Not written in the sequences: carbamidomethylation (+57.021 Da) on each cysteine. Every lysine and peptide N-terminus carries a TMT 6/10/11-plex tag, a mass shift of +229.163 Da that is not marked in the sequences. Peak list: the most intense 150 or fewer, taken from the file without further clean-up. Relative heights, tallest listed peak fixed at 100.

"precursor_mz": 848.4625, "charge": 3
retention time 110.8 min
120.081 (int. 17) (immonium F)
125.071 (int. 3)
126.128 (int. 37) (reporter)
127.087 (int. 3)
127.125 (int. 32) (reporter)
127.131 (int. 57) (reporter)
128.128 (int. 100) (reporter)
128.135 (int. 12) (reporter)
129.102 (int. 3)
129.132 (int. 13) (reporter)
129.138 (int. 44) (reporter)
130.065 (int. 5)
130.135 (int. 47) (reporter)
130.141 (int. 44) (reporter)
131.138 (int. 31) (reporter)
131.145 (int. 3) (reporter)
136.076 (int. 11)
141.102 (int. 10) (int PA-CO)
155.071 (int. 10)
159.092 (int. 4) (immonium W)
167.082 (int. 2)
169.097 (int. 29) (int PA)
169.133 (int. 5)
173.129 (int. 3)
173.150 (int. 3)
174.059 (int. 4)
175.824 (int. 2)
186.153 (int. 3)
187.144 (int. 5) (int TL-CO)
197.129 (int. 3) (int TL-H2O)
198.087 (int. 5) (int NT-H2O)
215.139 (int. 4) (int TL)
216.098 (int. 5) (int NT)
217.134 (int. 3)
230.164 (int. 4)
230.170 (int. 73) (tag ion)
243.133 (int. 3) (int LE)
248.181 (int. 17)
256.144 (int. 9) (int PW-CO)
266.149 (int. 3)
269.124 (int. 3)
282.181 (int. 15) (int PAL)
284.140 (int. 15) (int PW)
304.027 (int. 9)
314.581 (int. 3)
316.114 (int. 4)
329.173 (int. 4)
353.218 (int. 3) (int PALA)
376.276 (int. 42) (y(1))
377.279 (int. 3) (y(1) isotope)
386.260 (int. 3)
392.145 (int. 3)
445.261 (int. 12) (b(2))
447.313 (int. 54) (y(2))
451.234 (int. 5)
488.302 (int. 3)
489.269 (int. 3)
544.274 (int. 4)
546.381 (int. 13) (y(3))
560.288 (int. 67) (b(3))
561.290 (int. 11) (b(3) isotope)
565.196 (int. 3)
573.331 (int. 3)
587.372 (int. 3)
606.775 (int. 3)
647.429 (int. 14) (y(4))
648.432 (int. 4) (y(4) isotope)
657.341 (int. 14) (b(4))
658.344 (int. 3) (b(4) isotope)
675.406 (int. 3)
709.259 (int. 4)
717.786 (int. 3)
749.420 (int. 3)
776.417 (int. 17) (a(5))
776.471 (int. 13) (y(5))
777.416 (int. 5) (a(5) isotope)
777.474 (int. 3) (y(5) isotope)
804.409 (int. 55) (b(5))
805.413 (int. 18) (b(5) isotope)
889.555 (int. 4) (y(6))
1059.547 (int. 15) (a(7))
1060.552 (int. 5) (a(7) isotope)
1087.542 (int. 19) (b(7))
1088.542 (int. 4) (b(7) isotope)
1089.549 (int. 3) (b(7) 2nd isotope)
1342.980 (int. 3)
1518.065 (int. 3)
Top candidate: SQDPFPWPALANTLETVAK
Probability correct: 0.90
Next best: none
Modified residues: only the fixed ones | Calculated mass: 2542.3837 Da | Mass error: -7.1 ppm | Backbone bonds with an ion: 11 of 18 | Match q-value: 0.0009 | Protein: Glutathione hydrolase 5 proenzyme (Ggt5, Q9Z2A9) | Protein's organism: Mus musculus

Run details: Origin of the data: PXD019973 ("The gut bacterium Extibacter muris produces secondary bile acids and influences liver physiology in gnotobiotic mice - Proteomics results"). Organism: Mus musculus. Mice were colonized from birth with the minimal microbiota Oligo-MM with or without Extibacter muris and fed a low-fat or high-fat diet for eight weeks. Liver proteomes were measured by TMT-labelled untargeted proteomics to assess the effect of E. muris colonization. The sample: material: liver. Peptides were generated by digestion with trypsin. MS instrument: Q Exactive HF.